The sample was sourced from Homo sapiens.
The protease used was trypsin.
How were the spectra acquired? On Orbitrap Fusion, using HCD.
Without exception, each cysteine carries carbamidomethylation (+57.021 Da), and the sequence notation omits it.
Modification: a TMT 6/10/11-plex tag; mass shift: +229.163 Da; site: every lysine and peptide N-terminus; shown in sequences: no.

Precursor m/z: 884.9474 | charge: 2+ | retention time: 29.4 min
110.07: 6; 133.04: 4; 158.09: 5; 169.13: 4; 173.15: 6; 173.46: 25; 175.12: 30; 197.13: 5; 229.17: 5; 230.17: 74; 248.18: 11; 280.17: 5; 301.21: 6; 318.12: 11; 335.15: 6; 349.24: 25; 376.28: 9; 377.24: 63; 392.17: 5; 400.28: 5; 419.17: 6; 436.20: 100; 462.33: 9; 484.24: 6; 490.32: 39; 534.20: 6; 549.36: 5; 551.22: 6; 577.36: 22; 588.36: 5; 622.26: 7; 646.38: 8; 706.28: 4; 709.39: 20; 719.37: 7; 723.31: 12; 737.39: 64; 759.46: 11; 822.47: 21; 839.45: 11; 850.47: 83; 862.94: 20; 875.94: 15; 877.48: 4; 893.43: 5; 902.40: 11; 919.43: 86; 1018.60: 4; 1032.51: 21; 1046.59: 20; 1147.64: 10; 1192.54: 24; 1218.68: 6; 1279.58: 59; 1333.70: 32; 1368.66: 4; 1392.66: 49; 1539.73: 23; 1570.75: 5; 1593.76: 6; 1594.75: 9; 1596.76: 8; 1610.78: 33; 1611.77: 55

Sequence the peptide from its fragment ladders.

Precursor at m/z 884.9474 and 2+, hence neutral mass 1767.880 Da.

y series, read from the C-terminus, starting from water plus a proton (19.018):
y1 175.12: +156.10 = R
y2 335.15: +160.03 = C(+57.02)
y3 436.20: +101.05 = T
y4 551.22: +115.02 = D
y5 622.26: +71.04 = A
y6 723.31: +101.05 = T
y8 919.43: +196.12 = possibly P + V (order not shown)
y9 1032.51: +113.08 = L/I
y10 1192.54: +160.03 = C(+57.02)
y11 1279.58: +87.04 = S
y12 1392.66: +113.08 = L/I
Delta mass, final y ion to intact peptide (MH+): 376.23 = F with the terminal +229.16

The b ions, taken from the N-terminus, build up from a proton (1.007):
b1 377.24: +376.23 = F with the terminal +229.16
b2 490.32: +113.08 = L/I
b3 577.36: +87.04 = S
b4 737.39: +160.03 = C(+57.02)
b5 850.47: +113.08 = L/I
b7 1046.59: +196.12 = possibly P + V (order not shown)
b8 1147.64: +101.05 = T
b9 1218.68: +71.04 = A
b10 1333.70: +115.02 = D
Beyond the last b ion, up to the whole peptide (MH+, less water): 417.18 = unidentified residues

Partial sequence: FLSCL[196.12 Da]TADTCR. L stands for leucine or isoleucine, which have the same mass.

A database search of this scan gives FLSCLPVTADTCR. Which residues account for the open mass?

Gap 196.12 -> PV (196.121)
The peptide's calculated mass is 1767.885 Da.

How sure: 0.99
Explained peaks: 133.04 = C(cam) immonium; 158.09 = y1-NH3; 169.13 = int PV-CO; 175.12 = y1; 197.13 = int PV; 230.17 = whole tag; 318.12 = y2-NH3; 335.15 = y2; 349.24 = a1; 377.24 = b1; 419.17 = y3-NH3; 436.20 = y3; 462.33 = a2; 484.24 = int PVTAD; 490.32 = b2; 534.20 = y4-NH3; 549.36 = a3; 551.22 = y4; 577.36 = b3; 622.26 = y5; 706.28 = y6-NH3; 709.39 = a4; 719.37 = b4-H2O; 723.31 = y6; 737.39 = b4; 822.47 = a5; 850.47 = b5; 875.94 = precursor-H2O²⁺; 902.40 = y8-NH3; 919.43 = y8; 1018.60 = a7; 1032.51 = y9; 1046.59 = b7; 1147.64 = b8; 1192.54 = y10; 1218.68 = b9; 1279.58 = y11; 1333.70 = b10; 1392.66 = y12